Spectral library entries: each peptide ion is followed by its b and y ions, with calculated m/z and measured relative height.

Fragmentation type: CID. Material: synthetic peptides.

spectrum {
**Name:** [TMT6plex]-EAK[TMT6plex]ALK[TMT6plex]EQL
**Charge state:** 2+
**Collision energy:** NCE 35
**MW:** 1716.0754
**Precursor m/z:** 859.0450
#m/z|I|Ion
359.213|0.07|b1
430.250|0.03|b2
486.318|0.01|b5^2
644.424|0.07|y7^2
664.947|0.35|b6^2
679.942|0.57|y8^2
729.468|0.89|b7^2
746.461|0.20|y4
787.508|0.22|b3
793.498|1.00|b8^2
930.582|0.17|y6
971.629|0.13|b5
1287.840|0.04|y7
1328.887|0.01|b6
1358.877|0.10|y8
1457.929|0.01|b7
}

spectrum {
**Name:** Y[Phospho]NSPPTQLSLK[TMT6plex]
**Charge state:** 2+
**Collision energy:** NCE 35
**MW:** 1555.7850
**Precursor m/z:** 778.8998
#m/z|I|Ion
358.080|0.04|b2
376.276|0.38|y1
445.112|0.05|b3
459.795|0.03|y6^2
489.360|0.11|y2
508.321|0.02|y7^2
542.165|0.02|b4
556.847|1.00|y8^2
576.392|0.43|y3
600.363|0.51|y9^2
639.217|0.01|b5
657.385|0.03|y10^2
689.476|0.22|y4
817.534|0.07|y5
868.324|0.10|b7
918.582|0.03|y6
981.408|0.16|b8
1015.635|0.06|y7
1068.440|0.05|b9
1112.688|0.04|y8
1181.524|0.12|b10
1199.720|0.06|y9
}

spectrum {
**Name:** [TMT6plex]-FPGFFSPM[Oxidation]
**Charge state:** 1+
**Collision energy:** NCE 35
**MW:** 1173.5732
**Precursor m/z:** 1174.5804
#m/z|I|Ion
350.138|0.01|y3
377.239|0.08|b1
497.206|0.01|y4
531.313|0.03|b3
678.381|0.19|b4
798.349|0.64|y7
825.450|0.45|b5
912.482|1.00|b6
1009.534|0.06|b7
}

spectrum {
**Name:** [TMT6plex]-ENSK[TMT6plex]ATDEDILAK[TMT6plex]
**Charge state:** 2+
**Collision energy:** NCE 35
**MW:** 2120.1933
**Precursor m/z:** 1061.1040
#m/z|I|Ion
359.213|0.03|b1
376.276|0.21|y1
447.313|0.22|y2
473.256|0.03|b2
560.397|0.17|y3
602.835|0.09|y9^2
667.354|0.01|b8^2
673.481|0.64|y4
724.867|0.38|b9^2
781.409|0.16|b10^2
788.508|0.15|y5
824.980|0.06|y11^2
837.951|0.14|b11^2
873.470|0.18|b12^2
882.001|0.32|y12^2
917.551|0.79|y6
988.583|0.14|b5
1032.578|0.10|y7
1089.630|0.07|b6
1133.625|0.14|y8
1204.662|1.00|y9
1333.700|0.10|b8
1448.727|0.67|b9
1561.920|0.15|y10
1648.952|0.03|y11
1674.895|0.18|b11
1745.932|0.17|b12
1762.995|0.05|y12
}

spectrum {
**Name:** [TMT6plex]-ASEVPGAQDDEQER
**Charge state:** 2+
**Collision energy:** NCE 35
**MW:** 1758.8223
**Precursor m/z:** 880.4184
#m/z|I|Ion
301.207|0.05|b1
304.162|0.01|y2
388.239|0.09|b2
432.220|0.08|y3
517.282|0.76|b3
561.263|0.32|y4
572.747|0.03|y10^2
616.350|0.67|b4
676.290|0.35|y5
713.403|0.03|b5
770.425|0.05|b6
791.317|0.05|y6
841.462|0.07|b7
919.375|0.04|y7
969.520|0.06|b8
990.412|0.03|y8
1047.434|0.09|y9
1084.547|0.25|b9
1144.487|1.00|y10
1199.574|0.24|b10
1243.555|0.15|y11
1328.617|0.05|b11
1372.598|0.03|y12
1456.675|0.01|b12
1459.630|0.09|y13
1585.718|0.06|b13
}

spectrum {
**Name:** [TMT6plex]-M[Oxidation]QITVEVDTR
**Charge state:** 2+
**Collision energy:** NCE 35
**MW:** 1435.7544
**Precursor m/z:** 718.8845
#m/z|I|Ion
276.167|1.00|y2
377.206|0.03|b1
391.194|0.01|y3
490.262|0.11|y4
505.264|0.02|b2
618.348|0.06|b3
619.305|0.03|y5
818.464|0.06|b5
819.421|0.07|y7
932.505|0.03|y8
947.507|0.14|b6
1046.575|0.05|b7
1060.563|0.05|y9
1161.602|0.94|b8
1262.650|0.02|b9
}

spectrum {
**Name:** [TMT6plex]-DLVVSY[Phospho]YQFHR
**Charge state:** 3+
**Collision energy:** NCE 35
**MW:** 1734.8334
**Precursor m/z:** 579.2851
#m/z|I|Ion
175.119|0.09|y1
230.127|0.15|y3^2
294.156|0.06|y4^2
312.178|0.19|y2
345.197|0.07|b1
375.688|0.14|y5^2
458.281|0.21|b2
459.246|0.59|y3
497.203|0.16|y6^2
540.719|0.91|y7^2
557.350|1.00|b3
587.305|0.21|y4
590.253|0.13|y8^2
656.418|0.98|b4
696.329|0.03|y10^2
743.450|0.20|b5
750.368|0.29|y5
781.368|0.31|b10^2
986.480|0.22|b6
993.398|0.10|y6
1080.430|0.18|y7
1149.543|0.04|b7
1179.498|0.02|y8
1277.602|0.02|b8
1278.567|0.02|y9
1424.670|0.02|b9
}

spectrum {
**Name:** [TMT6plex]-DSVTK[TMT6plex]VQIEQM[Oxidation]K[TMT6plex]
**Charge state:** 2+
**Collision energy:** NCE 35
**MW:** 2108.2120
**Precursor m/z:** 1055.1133
#m/z|I|Ion
345.197|0.08|b1
376.276|0.10|y1
432.229|0.03|b2
523.311|0.03|y2
531.298|0.04|b3
608.869|0.01|b7^2
632.345|0.03|b4
651.370|0.10|y3
729.932|0.05|b9^2
739.444|0.01|y8^2
780.412|0.10|y4
789.968|0.04|y9^2
793.961|0.06|b10^2
867.479|0.03|b11^2
883.018|1.00|y11^2
893.496|0.05|y5
989.603|0.20|b5
1021.555|0.10|y6
1088.672|0.20|b6
1120.623|0.10|y7
1216.730|0.16|b7
1329.814|0.13|b8
1458.857|0.20|b9
1477.881|0.03|y8
1578.929|0.04|y9
1586.915|0.06|b10
1733.951|0.03|b11
1765.029|0.04|y11
}

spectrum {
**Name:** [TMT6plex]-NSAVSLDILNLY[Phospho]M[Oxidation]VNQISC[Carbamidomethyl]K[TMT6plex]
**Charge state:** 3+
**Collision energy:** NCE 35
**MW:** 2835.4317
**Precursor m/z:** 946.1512
#m/z|I|Ion
344.213|0.09|b1
376.276|0.41|y1
431.245|0.03|b2
432.744|0.09|y5^2
489.766|0.09|y6^2
502.282|0.07|b3
536.306|0.21|y2
539.300|0.03|y7^2
601.351|0.24|b4
612.818|0.09|y8^2
623.338|1.00|y3
688.383|0.07|b5
734.332|0.18|y9^2
736.422|0.49|y4
790.874|0.19|y10^2
801.467|0.29|b6
847.896|0.46|y11^2
864.481|0.38|y5
904.438|0.49|y12^2
916.494|0.65|b7
960.980|0.15|y13^2
978.524|0.49|y6
1018.493|0.07|y14^2
1029.578|0.34|b8
1075.035|0.06|y15^2
1077.592|0.12|y7
1118.551|0.06|y16^2
1142.662|0.63|b9
1168.086|0.09|y17^2
1203.604|0.06|y18^2
1224.628|0.16|y8
1247.120|0.04|y19^2
1256.705|0.24|b10
1369.789|0.26|b11
1467.657|0.10|y9
1580.742|0.01|y10
1612.818|0.10|b12
1759.854|0.03|b13
1858.922|0.04|b14
1972.965|0.01|b15
}

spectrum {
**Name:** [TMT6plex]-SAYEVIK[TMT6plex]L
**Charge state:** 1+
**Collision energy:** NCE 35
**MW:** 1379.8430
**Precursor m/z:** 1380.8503
#m/z|I|Ion
489.360|0.11|y2
551.303|0.06|b3
602.444|0.12|y3
680.345|0.32|b4
701.512|0.11|y4
779.414|0.38|b5
830.555|0.06|y5
892.498|0.38|b6
993.618|0.08|y6
1064.655|0.09|y7
1249.756|1.00|b7
}

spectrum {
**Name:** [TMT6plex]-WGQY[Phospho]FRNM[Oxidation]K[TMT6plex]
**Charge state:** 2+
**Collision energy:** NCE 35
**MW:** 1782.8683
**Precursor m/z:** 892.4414
#m/z|I|Ion
376.276|0.16|y1
416.250|0.11|b1
473.271|0.06|b2
523.311|0.03|y2
574.268|0.05|b6^2
601.330|0.08|b3
631.289|0.05|b7^2
637.354|0.05|y3
684.820|0.10|y8^2
704.807|0.23|b8^2
793.455|0.07|y4
844.359|1.00|b4
940.524|0.08|y5
991.428|0.03|b5
1147.529|0.12|b6
1183.553|0.02|y6
1261.572|0.06|b7
1311.612|0.01|y7
1368.633|0.10|y8
1408.607|0.06|b8
}

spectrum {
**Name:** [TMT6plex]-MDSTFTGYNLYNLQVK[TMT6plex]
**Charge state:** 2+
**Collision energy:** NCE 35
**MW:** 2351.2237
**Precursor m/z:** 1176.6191
#m/z|I|Ion
361.211|0.11|b1
376.276|0.64|y1
475.344|0.43|y2
476.238|0.98|b2
563.270|0.18|b3
603.403|0.39|y3
664.317|0.43|b4
716.487|0.39|y4
771.430|0.04|y11^2
811.386|0.64|b5
830.530|0.77|y5
844.964|0.04|y12^2
895.488|0.11|y13^2
912.433|0.54|b6
969.455|0.41|b7
993.593|1.00|y6
996.517|0.05|y15^2
1106.677|0.48|y7
1132.518|0.71|b8
1220.720|0.70|y8
1246.561|0.66|b9
1359.645|0.70|b10
1383.783|0.25|y9
1440.805|0.75|y10
1522.708|0.41|b11
1541.853|0.48|y11
1636.751|0.38|b12
1688.921|0.29|y12
1749.836|0.34|b13
1789.969|0.14|y13
1877.001|0.55|y14
1877.894|0.75|b14
1976.963|0.45|b15
1992.028|0.16|y15
}

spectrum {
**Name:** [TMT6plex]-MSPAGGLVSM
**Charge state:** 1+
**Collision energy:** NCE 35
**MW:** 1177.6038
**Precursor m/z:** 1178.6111
#m/z|I|Ion
361.211|0.05|b1
448.243|0.14|b2
616.333|0.12|b4
673.354|0.10|b5
730.376|0.27|b6
731.376|0.15|y8
818.408|0.10|y9
843.460|0.74|b7
942.528|1.00|b8
1029.560|0.49|b9
}